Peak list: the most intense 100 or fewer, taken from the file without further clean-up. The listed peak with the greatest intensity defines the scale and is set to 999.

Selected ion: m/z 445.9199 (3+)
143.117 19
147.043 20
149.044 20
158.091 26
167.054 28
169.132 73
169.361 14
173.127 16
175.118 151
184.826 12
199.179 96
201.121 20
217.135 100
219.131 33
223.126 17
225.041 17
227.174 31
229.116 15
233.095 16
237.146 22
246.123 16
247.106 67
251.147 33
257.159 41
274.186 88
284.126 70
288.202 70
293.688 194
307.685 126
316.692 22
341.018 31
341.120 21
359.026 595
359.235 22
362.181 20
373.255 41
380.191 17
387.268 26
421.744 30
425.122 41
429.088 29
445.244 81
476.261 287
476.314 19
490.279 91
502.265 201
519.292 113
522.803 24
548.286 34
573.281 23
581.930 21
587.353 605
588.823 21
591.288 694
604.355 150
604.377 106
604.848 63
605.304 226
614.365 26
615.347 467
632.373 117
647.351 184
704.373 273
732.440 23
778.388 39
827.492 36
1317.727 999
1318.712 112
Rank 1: LIGGKYMGELVR
Certainty: strong
Theoretical neutral mass: 1334.7380 Da
Mass error: -0.1 ppm
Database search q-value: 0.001
Taxon: Homo sapiens
Order taken from the database: G3-Y6, M7-E9
Peak identities:
* 158.091 = y1-NH3
* 175.118 = y1
* 199.179 = a2
* 227.174 = b2
* 257.159 = y2-NH3
* 274.186 = y2
* 307.685 = b6-H2O++
* 316.692 = b6++
* 387.268 = y3
* 604.377 = a6
* 614.365 = b6-H2O
* 615.347 = b6-NH3
* 632.373 = b6
* 704.373 = y6

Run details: The sample material stems from Homo sapiens. Sample conditions: strain: HCT116; material: cells; treatment: doxorubicin and biotin; dose: doxorubicin 1 µM; biotin 50 µM; time: 24 h; medium: McCoy's 5A with dialyzed FBS; extract: streptavidin enrichment of biotinylated proteins. The digesting enzyme was trypsin. Analysis was carried out on Q Exactive. The peak lists were processed by MaxQuant, which moves fragments of known charge to their 1+ m/z.